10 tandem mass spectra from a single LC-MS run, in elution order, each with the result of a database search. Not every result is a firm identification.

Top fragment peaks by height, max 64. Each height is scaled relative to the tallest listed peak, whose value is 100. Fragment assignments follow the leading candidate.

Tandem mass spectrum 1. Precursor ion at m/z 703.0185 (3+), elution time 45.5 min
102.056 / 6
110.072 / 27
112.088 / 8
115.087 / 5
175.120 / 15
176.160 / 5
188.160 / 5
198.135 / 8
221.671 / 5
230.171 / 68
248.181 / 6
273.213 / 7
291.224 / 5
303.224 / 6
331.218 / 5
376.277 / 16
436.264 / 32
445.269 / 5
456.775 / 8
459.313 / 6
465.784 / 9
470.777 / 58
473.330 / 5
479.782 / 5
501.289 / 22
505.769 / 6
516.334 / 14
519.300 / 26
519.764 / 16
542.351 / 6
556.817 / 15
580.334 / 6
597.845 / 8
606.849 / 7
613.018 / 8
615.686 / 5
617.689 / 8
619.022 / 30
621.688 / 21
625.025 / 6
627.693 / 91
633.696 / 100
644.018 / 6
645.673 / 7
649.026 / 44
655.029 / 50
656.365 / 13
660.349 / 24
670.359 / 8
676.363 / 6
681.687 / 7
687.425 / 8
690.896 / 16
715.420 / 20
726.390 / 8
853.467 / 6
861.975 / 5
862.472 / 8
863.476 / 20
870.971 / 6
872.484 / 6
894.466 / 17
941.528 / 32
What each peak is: 230.171: cleaved tag; 470.777: b7-H3PO4 2+; 436.264: b6 2+; 519.300: b3; 501.289: b3-H2O; 715.420: b5; 376.277: y1; 519.764: b7 2+; 112.088: R-NH3 immonium; 687.425: a5; 681.687: p-CH4SO 3+; 459.313: y2-CH4SO; 303.224: a1; 331.218: b1
Sequence: (tmt)-TSTPVRS(ph)PGGSTM(ox)M(ox)K(tmt) (confidence 0.45); else (tmt)-TSTPVRSPGGST(ph)M(ox)M(ox)K(tmt) (confidence 0.25); else (tmt)-TSTPVRSPGGS(ph)TM(ox)M(ox)K(tmt) (confidence 0.25)
Same sequence; the site is what is uncertain.

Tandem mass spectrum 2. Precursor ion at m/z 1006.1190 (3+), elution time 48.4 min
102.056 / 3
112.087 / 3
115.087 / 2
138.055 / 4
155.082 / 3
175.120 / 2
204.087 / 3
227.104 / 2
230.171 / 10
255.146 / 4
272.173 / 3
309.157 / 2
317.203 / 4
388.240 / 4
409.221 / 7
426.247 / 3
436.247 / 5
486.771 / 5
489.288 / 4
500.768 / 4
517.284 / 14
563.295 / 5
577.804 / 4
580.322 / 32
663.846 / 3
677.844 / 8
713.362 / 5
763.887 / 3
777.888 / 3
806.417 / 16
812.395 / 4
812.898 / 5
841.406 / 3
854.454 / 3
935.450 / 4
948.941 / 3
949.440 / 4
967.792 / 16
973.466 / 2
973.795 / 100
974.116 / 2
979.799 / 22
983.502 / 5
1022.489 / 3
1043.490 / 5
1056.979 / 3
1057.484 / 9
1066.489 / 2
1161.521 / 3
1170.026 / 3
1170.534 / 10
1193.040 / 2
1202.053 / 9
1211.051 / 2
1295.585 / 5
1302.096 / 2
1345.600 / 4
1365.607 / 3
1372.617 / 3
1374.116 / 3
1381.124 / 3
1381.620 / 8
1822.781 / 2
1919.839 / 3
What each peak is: 580.322: y6; 806.417: y8; 517.284: b3; 230.171: cleaved tag; 677.844: b11 2+; 409.221: y4-NH3; 713.362: b12 2+; 812.898: b14-H3PO4 2+ 13C; 563.295: y6-NH3; 983.502: b7-NH3; 436.247: b6 2+; 1295.585: y13; 317.203: b1; 949.440: b17-H3PO4 2+ 13C; 500.768: b7 2+; 489.288: a3; 812.395: b14-H3PO4 2+; 388.240: b2; 255.146: y2-NH3; 577.804: b9 2+; 1022.489: y10; 426.247: y4; 1170.026: b21-H3PO4 2+; 777.888: b13 2+; 948.941: b17-H3PO4 2+; 854.454: b6-NH3; 102.056: E immonium; 112.087: R-NH3 immonium; 1056.979: b19-H3PO4 2+; 272.173: y2; 175.120: y1; 309.157: int(PGPG); 973.466: p-H3PO4 3+
Sequence: (tmt)-SAEPTREPGAEAES(ph)GSESEPEPGPGPR (confidence 0.98)

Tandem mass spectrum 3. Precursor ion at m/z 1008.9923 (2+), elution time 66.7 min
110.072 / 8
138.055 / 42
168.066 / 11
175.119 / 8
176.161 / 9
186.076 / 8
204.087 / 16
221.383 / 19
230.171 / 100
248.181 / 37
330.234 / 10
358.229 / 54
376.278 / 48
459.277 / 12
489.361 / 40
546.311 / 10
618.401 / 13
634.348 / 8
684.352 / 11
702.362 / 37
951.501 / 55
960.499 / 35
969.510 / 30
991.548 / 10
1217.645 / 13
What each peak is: 230.171: cleaved tag; 358.229: b1; 376.278: y1; 489.361: y2; 702.362: b5-H3PO4; 618.401: y3; 1217.645: y9; 459.277: b2; 546.311: b3; 991.548: y7; 330.234: a1
Sequence: (tmt)-QTSSS(ph)PEGC(cam)GVEIK(tmt) (confidence 0.75); else (tmt)-QTSS(ph)SPEGC(cam)GVEIK(tmt) (confidence 0.20)
Same sequence; the site is what is uncertain.

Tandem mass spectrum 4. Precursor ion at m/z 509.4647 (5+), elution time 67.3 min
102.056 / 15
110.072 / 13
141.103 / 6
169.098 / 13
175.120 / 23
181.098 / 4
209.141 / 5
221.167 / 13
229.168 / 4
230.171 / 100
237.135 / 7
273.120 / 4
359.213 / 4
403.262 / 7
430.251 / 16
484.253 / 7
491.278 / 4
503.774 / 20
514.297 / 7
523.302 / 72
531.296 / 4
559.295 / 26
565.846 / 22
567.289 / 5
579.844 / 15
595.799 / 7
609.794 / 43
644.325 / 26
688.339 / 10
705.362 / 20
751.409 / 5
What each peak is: 230.171: cleaved tag; 523.302: b5 2+; 644.325: y9-H3PO4 2+; 559.295: b3; 175.120: y1; 503.774: y6 2+; 430.251: b2; 579.844: b6 2+; 102.056: E immonium; 688.339: b4; 514.297: b5-H2O 2+; 595.799: y8-H3PO4 2+; 531.296: a3; 273.120: y2-NH3; 359.213: b1
Sequence: (tmt)-EAEEK(tmt)LPS(ph)DTEK(tmt)EDR (confidence 0.95)

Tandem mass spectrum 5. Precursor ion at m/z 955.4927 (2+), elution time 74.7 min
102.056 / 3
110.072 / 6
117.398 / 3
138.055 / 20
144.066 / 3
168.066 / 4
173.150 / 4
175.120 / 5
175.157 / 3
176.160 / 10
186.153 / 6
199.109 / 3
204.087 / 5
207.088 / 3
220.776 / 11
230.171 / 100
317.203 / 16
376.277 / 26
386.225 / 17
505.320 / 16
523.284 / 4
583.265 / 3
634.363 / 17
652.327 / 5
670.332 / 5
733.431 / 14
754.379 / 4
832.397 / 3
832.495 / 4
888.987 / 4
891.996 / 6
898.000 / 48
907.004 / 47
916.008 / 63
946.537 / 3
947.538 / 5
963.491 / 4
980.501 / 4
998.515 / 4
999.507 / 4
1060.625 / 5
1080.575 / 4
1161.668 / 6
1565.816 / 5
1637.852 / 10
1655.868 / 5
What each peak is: 230.171: cleaved tag; 376.277: y1; 386.225: b2-H2O; 634.363: y3; 317.203: b1; 505.320: y2; 733.431: y4; 110.072: H immonium; 652.327: b4-H2O; 670.332: b4; 980.501: b7-H3PO4; 832.495: y5; 523.284: b3-H2O; 946.537: y6; 102.056: E immonium
Sequence: (tmt)-SSHET(ph)LNVVEEK(tmt) (confidence 0.55); else (tmt)-SS(ph)HETLNVVEEK(tmt) (confidence 0.40)
Same sequence; the site is what is uncertain.

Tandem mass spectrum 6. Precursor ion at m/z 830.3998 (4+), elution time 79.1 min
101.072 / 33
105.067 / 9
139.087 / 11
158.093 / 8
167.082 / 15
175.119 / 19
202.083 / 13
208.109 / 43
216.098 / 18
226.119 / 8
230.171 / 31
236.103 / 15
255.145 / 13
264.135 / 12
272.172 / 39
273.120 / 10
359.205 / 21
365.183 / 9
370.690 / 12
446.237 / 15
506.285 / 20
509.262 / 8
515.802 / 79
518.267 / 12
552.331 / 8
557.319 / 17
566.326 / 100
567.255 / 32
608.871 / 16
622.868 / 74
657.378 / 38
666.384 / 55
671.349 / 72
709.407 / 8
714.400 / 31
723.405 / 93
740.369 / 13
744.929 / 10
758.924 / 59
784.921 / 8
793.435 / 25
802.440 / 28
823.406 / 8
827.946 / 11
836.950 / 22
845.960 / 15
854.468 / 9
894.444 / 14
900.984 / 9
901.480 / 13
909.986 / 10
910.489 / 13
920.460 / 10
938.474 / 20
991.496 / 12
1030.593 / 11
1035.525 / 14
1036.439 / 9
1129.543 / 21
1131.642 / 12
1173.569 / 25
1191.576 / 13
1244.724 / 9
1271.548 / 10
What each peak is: 566.326: b6 2+; 723.405: b9 2+; 515.802: b5 2+; 622.868: b7 2+; 671.349: y6; 758.924: b10 2+; 666.384: b8 2+; 272.172: y2; 657.378: b8-H2O 2+; 101.072: Q immonium; 567.255: y10 2+; 230.171: cleaved tag; 714.400: b9-H2O 2+; 802.440: b11 2+; 793.435: b11-H2O 2+; 836.950: b12-H2O 2+; 359.205: y3; 938.474: y9-H3PO4; 175.119: y1; 216.098: int(SQ); 557.319: b6-H2O 2+; 845.960: b12 2+; 446.237: y4; 1035.525: y10-H3PO4; 255.145: y2-NH3; 910.489: b13 2+ 13C; 740.369: y7-H3PO4; 901.480: b13-NH3 2+; 202.083: int(SN); 518.267: y10-H3PO4 2+; 370.690: y7-H3PO4 2+; 1131.642: b6; 1030.593: b5; 909.986: b13 2+; 273.120: int(SNA); 1244.724: b7; 1036.439: y9; 900.984: b13-H2O 2+; 226.119: int(PQ); 158.093: y1-NH3
Sequence: (tmt)-K(tmt)QAEDTISNASSQLSS(ph)PPTS(ph)PQSSPR (confidence 0.80); else (tmt)-K(tmt)QAEDTISNASSQLS(ph)SPPTS(ph)PQSSPR (confidence 0.20)
Same sequence; the site is what is uncertain.

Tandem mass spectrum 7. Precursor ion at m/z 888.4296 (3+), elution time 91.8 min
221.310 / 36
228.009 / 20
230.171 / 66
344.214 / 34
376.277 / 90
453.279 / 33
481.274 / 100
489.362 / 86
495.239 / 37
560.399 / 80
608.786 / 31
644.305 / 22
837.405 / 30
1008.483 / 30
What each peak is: 481.274: b2; 376.277: y1; 489.362: y2; 560.399: y3; 230.171: cleaved tag; 344.214: b1; 453.279: a2; 837.405: b6
Sequence: (tmt)-NHPGSDTS(ph)PEAEASSGGGGVALK(tmt) (confidence 0.60); else (tmt)-NHPGSDT(ph)SPEAEASSGGGGVALK(tmt) (confidence 0.10); else (tmt)-NHPGSDTSPEAEAS(ph)SGGGGVALK(tmt) (confidence 0.10); else (tmt)-NHPGSDTSPEAEASS(ph)GGGGVALK(tmt) (confidence 0.10)
Same sequence; the site is what is uncertain.

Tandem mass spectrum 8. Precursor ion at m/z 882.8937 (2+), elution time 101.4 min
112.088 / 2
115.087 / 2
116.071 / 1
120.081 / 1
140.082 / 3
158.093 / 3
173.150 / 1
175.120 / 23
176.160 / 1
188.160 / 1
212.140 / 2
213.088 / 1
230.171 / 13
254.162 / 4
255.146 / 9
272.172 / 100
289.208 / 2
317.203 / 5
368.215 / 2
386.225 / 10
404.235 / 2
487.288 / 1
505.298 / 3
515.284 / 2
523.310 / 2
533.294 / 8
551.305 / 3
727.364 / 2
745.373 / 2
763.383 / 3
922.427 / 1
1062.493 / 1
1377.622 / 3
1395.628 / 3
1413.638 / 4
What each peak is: 272.172: y2; 175.120: y1; 230.171: cleaved tag; 386.225: b2-H2O; 255.146: y2-NH3; 533.294: b3-H2O; 317.203: b1; 254.162: y2-H2O; 158.093: y1-NH3; 1395.628: b11-H3PO4; 763.383: b5; 551.305: b3; 112.088: R-NH3 immonium; 289.208: a1; 404.235: b2; 523.310: a3; 745.373: b5-H2O; 1062.493: b8-H3PO4; 213.088: int(PD); 120.081: F immonium
Sequence: (tmt)-SSFPDS(ph)TEAFDPR (confidence 0.60); else (tmt)-SSFPDST(ph)EAFDPR (confidence 0.40)
Same sequence; the site is what is uncertain.

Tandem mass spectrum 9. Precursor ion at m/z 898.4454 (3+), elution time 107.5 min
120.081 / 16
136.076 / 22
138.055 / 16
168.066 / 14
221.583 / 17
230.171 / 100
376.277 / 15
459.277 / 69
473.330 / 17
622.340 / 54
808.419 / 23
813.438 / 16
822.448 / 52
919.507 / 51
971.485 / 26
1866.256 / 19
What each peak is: 230.171: cleaved tag; 459.277: b3; 622.340: b4; 822.448: y5; 919.507: y6; 971.485: b6; 808.419: b5; 136.076: Y immonium; 376.277: y1
Sequence: (tmt)-GTAYWYPPGSAARS(ph)PPYEGK(tmt) (confidence 0.85); else (tmt)-GTAYWYPPGS(ph)AARSPPYEGK(tmt) (confidence 0.05)
Same sequence; the site is what is uncertain.

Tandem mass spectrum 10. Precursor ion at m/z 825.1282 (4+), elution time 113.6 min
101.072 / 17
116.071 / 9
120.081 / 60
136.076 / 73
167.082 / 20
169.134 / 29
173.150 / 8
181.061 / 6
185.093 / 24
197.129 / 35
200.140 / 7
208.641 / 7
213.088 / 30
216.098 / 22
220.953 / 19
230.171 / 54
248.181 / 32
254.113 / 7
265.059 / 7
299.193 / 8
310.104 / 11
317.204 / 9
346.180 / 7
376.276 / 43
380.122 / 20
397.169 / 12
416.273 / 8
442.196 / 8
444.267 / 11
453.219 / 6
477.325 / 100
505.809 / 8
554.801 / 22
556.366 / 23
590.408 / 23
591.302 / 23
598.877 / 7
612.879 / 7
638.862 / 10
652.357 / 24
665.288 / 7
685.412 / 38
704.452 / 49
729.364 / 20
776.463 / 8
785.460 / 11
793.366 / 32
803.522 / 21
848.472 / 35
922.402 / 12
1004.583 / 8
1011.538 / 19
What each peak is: 477.325: y2; 120.081: F immonium; 230.171: cleaved tag; 704.452: y4; 376.276: y1; 793.366: b5; 591.302: b3; 590.408: y3; 803.522: y5; 729.364: b5-CH4SO; 101.072: Q immonium; 922.402: b6; 444.267: b2; 638.862: y9-H2O 2+; 317.204: a1; 416.273: a2; 442.196: int(PSQE)
Sequence: (tmt)-DVM(ox)SDETNNEETES(ph)PSQEFVNITK(tmt) (confidence 0.40); else (tmt)-DVM(ox)SDETNNEETESPS(ph)QEFVNITK(tmt) (confidence 0.20); else (tmt)-DVM(ox)SDET(ph)NNEETESPSQEFVNITK(tmt) (confidence 0.20); else (tmt)-DVM(ox)SDETNNEET(ph)ESPSQEFVNITK(tmt) (confidence 0.05)
Same sequence; the site is what is uncertain.

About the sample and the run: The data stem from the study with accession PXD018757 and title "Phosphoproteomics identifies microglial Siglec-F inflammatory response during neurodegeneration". Species sampled: Mus musculus. Recorded for this sample: method: TMT labelled, phosphopeptide enrichment, LC-MS/MS. The digest was prepared with trypsin. The fragments were produced by HCD.